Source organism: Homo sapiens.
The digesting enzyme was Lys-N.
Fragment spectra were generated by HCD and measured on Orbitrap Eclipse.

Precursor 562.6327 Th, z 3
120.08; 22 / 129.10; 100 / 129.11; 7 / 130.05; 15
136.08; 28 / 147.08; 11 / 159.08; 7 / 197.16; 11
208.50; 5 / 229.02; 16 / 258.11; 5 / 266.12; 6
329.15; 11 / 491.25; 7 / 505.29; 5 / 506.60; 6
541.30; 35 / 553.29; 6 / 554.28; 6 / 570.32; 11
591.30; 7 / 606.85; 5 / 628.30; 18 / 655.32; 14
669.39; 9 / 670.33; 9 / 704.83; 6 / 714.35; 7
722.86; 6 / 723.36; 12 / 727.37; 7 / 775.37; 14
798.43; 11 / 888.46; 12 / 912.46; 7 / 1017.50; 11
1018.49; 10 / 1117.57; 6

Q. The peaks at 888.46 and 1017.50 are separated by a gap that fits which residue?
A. The residue mass of glutamate (E) is 129.04, which matches the gap of 129.04.

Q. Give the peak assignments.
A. 491.25 -> y4; 628.30 -> y5 +H; 775.37 -> y6 +F; 888.46 -> y7 +I; 1017.50 -> y8 +E; 722.86 -> y12²⁺; 570.32 -> b5; 669.39 -> b6 +V; 798.43 -> b7 +E; 714.35 -> y12-NH3²⁺; 553.29 -> b5-NH3; 329.15 -> int. AEQ; 120.08 -> imm(F)

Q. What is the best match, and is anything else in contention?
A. {"KIAEQVEIFHQEKS": "99%"}

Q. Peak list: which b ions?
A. b5, b6 and b7.

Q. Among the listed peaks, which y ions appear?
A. y4, y5, y6, y7, y8 and y12.